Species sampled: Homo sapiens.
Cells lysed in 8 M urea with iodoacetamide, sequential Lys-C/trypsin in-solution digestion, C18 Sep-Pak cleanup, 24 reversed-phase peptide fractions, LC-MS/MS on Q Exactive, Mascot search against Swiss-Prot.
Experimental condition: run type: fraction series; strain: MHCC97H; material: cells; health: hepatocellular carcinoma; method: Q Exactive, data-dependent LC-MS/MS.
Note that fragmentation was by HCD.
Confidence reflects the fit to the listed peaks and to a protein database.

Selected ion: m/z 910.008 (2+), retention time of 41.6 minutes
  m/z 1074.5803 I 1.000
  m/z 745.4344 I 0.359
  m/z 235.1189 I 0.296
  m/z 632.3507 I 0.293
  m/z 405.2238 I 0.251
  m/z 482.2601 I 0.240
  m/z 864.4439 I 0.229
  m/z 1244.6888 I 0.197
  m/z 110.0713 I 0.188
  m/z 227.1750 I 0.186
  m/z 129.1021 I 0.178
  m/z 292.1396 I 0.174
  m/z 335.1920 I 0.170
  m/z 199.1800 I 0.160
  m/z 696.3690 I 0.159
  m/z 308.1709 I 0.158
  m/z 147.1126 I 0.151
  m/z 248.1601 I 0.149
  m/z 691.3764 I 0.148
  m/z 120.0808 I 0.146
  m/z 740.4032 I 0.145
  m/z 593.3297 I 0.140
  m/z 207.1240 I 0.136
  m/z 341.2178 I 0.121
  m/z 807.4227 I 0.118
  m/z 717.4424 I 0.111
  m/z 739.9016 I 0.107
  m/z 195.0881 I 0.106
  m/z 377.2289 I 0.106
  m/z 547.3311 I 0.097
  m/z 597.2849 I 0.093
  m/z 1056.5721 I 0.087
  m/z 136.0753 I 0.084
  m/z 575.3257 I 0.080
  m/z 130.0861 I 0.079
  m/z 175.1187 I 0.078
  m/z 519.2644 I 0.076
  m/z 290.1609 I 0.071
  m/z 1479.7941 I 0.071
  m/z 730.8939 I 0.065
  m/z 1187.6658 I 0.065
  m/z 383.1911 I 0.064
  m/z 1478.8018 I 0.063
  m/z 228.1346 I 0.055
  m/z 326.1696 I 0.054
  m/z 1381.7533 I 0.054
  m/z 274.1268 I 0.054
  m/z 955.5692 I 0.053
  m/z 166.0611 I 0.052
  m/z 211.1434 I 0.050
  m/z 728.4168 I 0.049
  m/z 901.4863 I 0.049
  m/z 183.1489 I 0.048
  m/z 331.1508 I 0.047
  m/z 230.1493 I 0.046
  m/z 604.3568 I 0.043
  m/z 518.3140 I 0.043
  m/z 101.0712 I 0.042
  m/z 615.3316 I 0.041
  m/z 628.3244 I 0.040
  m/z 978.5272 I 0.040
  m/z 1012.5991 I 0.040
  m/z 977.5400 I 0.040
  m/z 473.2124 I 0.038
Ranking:
  ILNPHGIPLGPLDFSTK (prob. 99%)
Mods: none; Monoisotopic mass: 1818.0040 Da; Species: Homo sapiens; Order not fixed by the main ion series: P8-L9, P11-L12
Annotation: y1 = 147.1126; y2 = 248.1601; y3 = 335.1920; y4 = 482.2601; y5 = 597.2849; y7 = 807.4227; y8 = 864.4439; y10 = 1074.5803; y11 = 1187.6658; y12 = 1244.6888; y13 = 1381.7533; y13^2+ = 691.3764; y14 = 1478.8018; y14^2+ = 739.9016; b2 = 227.1750; b3 = 341.2178; b5 = 575.3257; b6 = 632.3507; b7 = 745.4344; b9 = 955.5692; b10 = 1012.5991; y1-18 = 129.1021; y1-17 = 130.0861; y2-18 = 230.1493; y10-18 = 1056.5721; y14-18^2+ = 730.8939; a2 = 199.1800; a5 = 547.3311; a6 = 604.3568; a7 = 717.4424; prec-17^2+ = 901.4863; int IP-28 = 183.1489; int HG = 195.0881; int PH-28 = 207.1240; int IP = 211.1434; int LN = 228.1346; int PH = 235.1189; int PHG = 292.1396; int HGI = 308.1709; int PLD = 326.1696; int GPLD = 383.1911; int PHGI = 405.2238; int PLGPLD = 593.3297; immonium H = 110.0713; immonium F = 120.0808; y14^2+ 13C = 740.4032; y14 13C = 1479.7941